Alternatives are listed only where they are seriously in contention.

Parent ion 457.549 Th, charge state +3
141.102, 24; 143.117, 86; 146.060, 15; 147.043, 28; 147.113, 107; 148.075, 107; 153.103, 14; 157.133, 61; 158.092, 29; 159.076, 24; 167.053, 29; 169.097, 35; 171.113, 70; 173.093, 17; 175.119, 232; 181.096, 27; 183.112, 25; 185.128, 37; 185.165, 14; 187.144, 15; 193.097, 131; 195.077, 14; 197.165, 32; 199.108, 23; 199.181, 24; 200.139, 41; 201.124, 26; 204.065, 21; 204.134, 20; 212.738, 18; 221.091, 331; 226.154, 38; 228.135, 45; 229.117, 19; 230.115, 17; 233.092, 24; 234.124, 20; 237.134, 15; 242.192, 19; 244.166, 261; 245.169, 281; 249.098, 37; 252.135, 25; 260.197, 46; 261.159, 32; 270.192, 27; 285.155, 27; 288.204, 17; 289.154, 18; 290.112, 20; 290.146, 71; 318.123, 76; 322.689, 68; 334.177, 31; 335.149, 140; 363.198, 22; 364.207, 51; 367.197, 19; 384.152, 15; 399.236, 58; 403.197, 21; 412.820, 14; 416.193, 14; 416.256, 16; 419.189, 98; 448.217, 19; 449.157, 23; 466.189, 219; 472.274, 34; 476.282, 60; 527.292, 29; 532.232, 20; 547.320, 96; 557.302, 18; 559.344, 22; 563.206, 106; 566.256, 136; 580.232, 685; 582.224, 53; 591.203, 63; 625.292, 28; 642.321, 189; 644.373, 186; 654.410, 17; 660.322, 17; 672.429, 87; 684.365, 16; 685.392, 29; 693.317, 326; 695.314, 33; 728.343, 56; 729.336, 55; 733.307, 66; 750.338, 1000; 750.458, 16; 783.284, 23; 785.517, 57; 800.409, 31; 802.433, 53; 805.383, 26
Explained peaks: y1 = 175.119, y2 = 290.146, y3 = 419.189, y4 = 566.256, b2 = 270.192, b3 = 399.236, b4 = 527.292, b5 = 642.321, b6 = 805.383, b6^2 = 403.197, y1-NH3 = 158.092, b5-NH3 = 625.292
Assignment: RIEQDYFEDR (confidence 0.90)
Mods: none | Theoretical neutral mass: 1369.6262 Da | Matched intensity: 13% | Cleavages seen: 8 of 9 | Protein match: Metaxin-2 (Mtx2, F7FAZ7) | Protein positions: 248-257 | Taxon: Rattus norvegicus | Neutral mass: 1369.625 Da | Stretches of unproven order: R1-I2
Another precursor seems to contribute: LGTPALTSR, 2+, precursor 458.27. Ions: b2 = 171.113, y3 = 363.198, y4 = 476.282, y5 = 547.320, y6 = 644.373

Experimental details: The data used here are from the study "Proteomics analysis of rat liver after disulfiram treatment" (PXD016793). The sample derives from Rattus norvegicus. Conditions of this sample: strain: Sprague-Dawley; material: liver; treatment: none (standard diet alone); dose: 0 mg/kg body weight; medium: standard diet; time: 12 weeks. Protease used: trypsin. Recorded with HCD fragmentation (instrument: Q Exactive).